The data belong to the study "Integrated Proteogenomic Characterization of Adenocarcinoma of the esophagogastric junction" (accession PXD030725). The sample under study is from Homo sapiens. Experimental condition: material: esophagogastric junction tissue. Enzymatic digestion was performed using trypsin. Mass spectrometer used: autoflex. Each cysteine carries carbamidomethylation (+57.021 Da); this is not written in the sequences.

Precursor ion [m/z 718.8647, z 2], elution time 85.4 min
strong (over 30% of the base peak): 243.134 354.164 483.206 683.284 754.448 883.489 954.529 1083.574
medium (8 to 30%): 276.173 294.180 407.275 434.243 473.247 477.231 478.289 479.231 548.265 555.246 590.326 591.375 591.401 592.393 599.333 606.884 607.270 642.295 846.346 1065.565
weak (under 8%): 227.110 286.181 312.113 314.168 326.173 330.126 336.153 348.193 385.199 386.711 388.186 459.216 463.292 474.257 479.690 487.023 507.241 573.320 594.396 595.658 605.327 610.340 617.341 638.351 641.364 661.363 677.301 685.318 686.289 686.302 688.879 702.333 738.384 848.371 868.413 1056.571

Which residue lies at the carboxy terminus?
K, lysine.

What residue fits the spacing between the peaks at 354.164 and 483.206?
A difference of 129.042 is observed; it matches glutamate (E), residue mass 129.043.

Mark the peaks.
954.529 y8, 883.489 y7, 754.448 y6, 1083.574 y9, 683.284 b6, 483.206 b4, 243.134 internal EL, 354.164 b3, 846.346 b7, 1065.565 y9-H2O, 477.231 internal AEYL, 294.180 y2, 336.153 b3-H2O, 314.168 internal LEA, 326.173 a3, 330.126 internal EAE, 348.193 internal YLA

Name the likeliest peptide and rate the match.
(-17.03)-QELEAEYLAIFK, firm, 99%

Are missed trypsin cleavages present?
None were missed.

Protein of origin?
Sorting nexin-6 (SNX6, Q9UNH7), residues 127 to 138 (not unique: other genes encoding it, 1).